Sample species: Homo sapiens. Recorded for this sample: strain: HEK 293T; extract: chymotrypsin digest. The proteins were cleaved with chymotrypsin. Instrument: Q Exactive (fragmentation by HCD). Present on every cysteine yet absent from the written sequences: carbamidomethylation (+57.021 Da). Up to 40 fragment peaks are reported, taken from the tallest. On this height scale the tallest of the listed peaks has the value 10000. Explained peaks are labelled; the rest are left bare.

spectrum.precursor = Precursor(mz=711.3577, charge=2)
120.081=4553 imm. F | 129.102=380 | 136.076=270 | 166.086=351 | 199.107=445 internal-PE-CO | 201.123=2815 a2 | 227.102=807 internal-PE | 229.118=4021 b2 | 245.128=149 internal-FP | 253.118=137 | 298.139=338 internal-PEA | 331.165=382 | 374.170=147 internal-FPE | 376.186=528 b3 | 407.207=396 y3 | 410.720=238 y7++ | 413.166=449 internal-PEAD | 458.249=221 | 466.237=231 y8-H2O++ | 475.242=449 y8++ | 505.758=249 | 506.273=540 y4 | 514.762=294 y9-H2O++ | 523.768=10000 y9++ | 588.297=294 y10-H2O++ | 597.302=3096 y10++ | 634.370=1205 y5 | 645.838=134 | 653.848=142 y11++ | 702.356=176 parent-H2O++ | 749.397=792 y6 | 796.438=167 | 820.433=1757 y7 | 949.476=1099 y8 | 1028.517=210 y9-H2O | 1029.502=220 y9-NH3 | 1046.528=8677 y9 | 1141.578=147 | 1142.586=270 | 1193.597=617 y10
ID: DLFPEADKVRTM
Probability: 99%
Theoretical neutral mass: 1420.7021 Da
Share of listed intensity explained: 94%
Bond coverage: 9 of 11
Precursor neutral mass: 1420.701 Da
Cleavage: one end was not made by the enzyme
Order not shown by the fragments: R10-M12